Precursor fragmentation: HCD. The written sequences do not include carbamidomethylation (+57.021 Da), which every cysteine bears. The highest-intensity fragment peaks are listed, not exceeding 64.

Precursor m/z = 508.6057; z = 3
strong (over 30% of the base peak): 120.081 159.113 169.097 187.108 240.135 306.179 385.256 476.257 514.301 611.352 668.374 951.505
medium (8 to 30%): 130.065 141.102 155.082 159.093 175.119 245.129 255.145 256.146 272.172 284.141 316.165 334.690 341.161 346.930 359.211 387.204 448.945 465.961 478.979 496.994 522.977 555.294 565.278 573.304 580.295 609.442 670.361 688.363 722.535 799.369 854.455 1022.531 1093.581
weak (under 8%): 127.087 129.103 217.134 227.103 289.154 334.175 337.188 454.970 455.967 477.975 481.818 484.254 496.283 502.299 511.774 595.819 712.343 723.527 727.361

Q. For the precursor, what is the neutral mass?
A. It is 1522.795 Da, since (m/z − 1.00728) × 3 gives that value.

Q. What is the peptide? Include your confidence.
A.
* SVFPAAPWGPELPR: 99%

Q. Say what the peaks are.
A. 159.113 a2; 668.374 y6; 951.505 y8; 120.081 imm(F); 611.352 y5; 306.179 y5++; 240.135 int PAA; 187.108 b2; 476.257 y8++; 169.097 b2-H2O; 385.256 y3; 514.301 y4; 854.455 y7; 284.141 int PW; 159.093 imm(W); 272.172 y2; 256.146 int PW-CO; 387.204 int FPAA; 316.165 b3-H2O; 175.119 y1; 670.361 b7; 1093.581 y10; 245.129 int FP; 573.304 b6; 255.145 y2-NH3; 341.161 int PWG; 555.294 b6-H2O; 155.082 int GP; 334.690 y6++; 217.134 int FP-CO; 127.087 int GP-CO; 484.254 b5-H2O; 334.175 b3; 511.774 y9++; 337.188 int PAAP; 227.103 int PE; 595.819 y11++

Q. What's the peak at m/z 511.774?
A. m/z: 511.774 | Ion: y9++ | Description: the last 9 residues (APWGPELPR), charge 2+

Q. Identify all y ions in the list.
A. y1, y2, y3, y4, y5, y6, y7, y8, y9, y10 and y11.

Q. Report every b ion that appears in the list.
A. b2, b3, b6 and b7.

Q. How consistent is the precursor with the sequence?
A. theoretical_mz=508.6050; error=+1.3 ppm.